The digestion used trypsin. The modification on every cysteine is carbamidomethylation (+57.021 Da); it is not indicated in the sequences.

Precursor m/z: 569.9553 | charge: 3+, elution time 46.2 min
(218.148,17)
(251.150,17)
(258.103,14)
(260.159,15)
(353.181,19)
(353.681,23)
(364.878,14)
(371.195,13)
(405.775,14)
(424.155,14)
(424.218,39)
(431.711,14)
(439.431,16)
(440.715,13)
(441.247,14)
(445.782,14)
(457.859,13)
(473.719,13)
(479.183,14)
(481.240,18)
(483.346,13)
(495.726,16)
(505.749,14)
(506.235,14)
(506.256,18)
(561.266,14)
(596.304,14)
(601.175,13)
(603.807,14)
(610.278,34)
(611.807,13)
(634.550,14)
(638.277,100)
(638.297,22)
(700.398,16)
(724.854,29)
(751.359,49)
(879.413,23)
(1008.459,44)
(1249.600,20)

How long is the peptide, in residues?
It contains 14 residues.

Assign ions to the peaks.
- 260.159: y2 +IQ
- 700.398: y6
- 251.150: b2 +LH
- 638.277: b5 +EEE
- 751.359: b6 +I
- 879.413: b7 +Q
- 1008.459: b8 +E
- 1249.600: b10 +LQ
- 724.854: b12++ +AQ
- 371.195: y3-NH3
- 441.247: y4-H2O
- 495.726: b8-H2O++
- 610.278: a5

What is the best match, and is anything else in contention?
LHEEEIQELQAQIQ, 0.99

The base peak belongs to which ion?
m/z 638.277 is due to b5, that is, the first 5 residues (LHEEE), charge 1+.

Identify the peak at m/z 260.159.
What appears at m/z 260.159 is y2, namely the last 2 residues (IQ), charge 1+.

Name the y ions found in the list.
y2 and y6.

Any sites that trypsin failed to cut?
No missed cleavages.